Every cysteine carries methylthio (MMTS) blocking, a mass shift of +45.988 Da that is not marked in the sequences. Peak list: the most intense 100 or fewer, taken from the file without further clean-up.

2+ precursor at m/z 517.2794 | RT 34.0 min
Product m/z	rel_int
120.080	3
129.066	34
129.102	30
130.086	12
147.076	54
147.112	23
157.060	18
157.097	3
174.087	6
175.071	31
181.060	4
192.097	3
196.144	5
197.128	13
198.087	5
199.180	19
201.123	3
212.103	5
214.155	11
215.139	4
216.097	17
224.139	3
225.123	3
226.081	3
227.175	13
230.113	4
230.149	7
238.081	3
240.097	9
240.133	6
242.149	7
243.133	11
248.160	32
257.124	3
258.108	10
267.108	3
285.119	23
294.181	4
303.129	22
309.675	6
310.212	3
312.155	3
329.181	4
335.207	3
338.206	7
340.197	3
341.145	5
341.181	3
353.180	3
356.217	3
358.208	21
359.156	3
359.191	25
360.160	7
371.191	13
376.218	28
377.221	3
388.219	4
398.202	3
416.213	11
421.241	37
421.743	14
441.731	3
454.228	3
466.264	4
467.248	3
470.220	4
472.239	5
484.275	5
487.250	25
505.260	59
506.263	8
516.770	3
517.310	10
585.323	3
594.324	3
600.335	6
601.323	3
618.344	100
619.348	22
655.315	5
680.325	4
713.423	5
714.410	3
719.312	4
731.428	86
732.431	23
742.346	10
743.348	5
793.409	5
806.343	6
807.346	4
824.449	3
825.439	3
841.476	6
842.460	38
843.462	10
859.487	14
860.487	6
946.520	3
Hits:
#1 SSQLLEQTK 99%
Precursor mass error: -0.9 ppm
Share of listed intensity explained: 83%
Bonds covered: 8 of 8
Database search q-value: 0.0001
Species: Marchantia polymorpha
Precursor neutral mass: 1032.544 Da
Residues whose order the peaks leave open: none
Ions assigned:
- y1-H2O, 129.102
- y1-NH3, 130.086
- a2, 147.076
- y1, 147.112
- b2-H2O, 157.060
- b2, 175.071
- internal-SQ-H2O, 198.087
- internal-LL-CO, 199.180
- internal-QT-H2O, 212.103
- internal-QL-CO, 214.155
- internal-LE-CO, 215.139
- internal-SQ, 216.097
- internal-LE-H2O, 225.123
- internal-LL, 227.175
- internal-QT, 230.113
- y2-H2O, 230.149
- internal-EQ-H2O, 240.097
- internal-QL, 242.149
- internal-LE, 243.133
- y2, 248.160
- internal-EQ, 258.108
- b3-H2O, 285.119
- b3, 303.129
- y5^2+, 309.675
- internal-SQL, 329.181
- internal-LLE-H2O, 338.206
- internal-EQT-H2O, 341.145
- internal-LEQ-H2O, 353.180
- internal-LLE, 356.217
- y3-H2O, 358.208
- internal-EQT, 359.156
- y3-NH3, 359.191
- internal-LEQ, 371.191
- y3, 376.218
- y3 13C, 377.221
- a4, 388.219
- b4-H2O, 398.202
- b4, 416.213
- y7-H2O^2+, 421.241
- y7-H2O^2+ 13C, 421.743
- internal-LEQT, 472.239
- internal-QLLE, 484.275
- y4-H2O, 487.250
- y4, 505.260
- y4 13C, 506.263
- y5-H2O, 600.335
- y5-NH3, 601.323
- y5, 618.344
- y5 13C, 619.348
- y6-H2O, 713.423
- y6, 731.428
- y6 13C, 732.431
- y7-H2O, 841.476
- y7-NH3, 842.460
- y7-NH3 13C, 843.462
- y7, 859.487
- y7 13C, 860.487
- y8, 946.520

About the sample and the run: The sample was taken from Marchantia polymorpha. Proteins were cut into peptides with trypsin. Precursors were fragmented using HCD; instrument: Orbitrap Exploris 480.